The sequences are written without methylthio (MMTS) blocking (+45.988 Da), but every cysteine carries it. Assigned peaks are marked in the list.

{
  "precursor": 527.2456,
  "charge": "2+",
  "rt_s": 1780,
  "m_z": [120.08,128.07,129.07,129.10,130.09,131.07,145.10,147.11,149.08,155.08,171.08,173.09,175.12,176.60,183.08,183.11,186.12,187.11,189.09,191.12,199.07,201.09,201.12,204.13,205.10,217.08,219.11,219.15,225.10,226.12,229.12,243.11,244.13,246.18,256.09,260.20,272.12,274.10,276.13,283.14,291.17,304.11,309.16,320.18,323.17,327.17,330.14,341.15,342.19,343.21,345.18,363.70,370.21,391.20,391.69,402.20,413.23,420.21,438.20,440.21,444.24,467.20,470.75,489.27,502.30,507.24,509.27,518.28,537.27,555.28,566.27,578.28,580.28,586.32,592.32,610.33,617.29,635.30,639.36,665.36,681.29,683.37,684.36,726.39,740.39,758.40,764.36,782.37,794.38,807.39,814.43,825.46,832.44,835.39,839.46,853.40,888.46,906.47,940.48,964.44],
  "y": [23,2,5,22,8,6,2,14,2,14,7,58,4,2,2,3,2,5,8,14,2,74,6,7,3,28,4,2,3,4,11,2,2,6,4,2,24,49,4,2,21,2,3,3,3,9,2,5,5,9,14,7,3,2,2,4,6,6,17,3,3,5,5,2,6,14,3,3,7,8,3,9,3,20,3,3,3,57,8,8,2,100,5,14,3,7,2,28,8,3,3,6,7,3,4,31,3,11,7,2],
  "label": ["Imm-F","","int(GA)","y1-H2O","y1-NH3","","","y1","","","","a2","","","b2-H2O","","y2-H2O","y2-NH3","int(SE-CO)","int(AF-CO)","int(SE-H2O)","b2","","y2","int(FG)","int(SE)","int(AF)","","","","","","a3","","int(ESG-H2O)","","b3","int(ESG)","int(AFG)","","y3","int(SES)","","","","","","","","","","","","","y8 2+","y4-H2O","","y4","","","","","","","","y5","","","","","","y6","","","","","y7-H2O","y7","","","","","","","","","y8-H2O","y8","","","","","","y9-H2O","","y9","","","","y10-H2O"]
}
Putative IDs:
- AEAFGASESGK - 99%
Modified residues: none
Mass error: -0.8 ppm
Intensity explained: 56%
Bonds covered: 9 of 10
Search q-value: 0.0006
Observed mass: 1052.477 Da
Residues the ladder does not order: A1-E2

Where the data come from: The sample comes from Marchantia polymorpha. The peptides result from digestion with trypsin. Fragmentation by HCD; spectra measured on Orbitrap Exploris 480.